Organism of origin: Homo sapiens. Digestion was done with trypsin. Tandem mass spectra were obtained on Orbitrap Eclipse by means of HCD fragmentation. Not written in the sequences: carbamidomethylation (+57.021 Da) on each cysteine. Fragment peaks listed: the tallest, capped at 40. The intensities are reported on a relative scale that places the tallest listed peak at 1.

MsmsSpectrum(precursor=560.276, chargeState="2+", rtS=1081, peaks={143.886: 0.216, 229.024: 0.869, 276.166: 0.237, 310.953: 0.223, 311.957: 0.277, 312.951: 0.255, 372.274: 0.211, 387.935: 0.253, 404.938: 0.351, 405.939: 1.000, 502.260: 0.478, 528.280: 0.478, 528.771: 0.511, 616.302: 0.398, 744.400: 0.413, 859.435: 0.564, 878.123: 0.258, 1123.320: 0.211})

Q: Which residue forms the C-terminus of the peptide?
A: Arginine (R).

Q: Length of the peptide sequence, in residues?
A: 9 residues in total.

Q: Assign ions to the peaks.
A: [(276.166, "y2"), (502.260, "y4"), (616.302, "y5"), (744.400, "y6"), (859.435, "y7"), (528.280, "precursor-CH4SO^2")]

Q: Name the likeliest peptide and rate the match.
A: {"M[Oxidation]LDKNPETR": "very high, 99%"}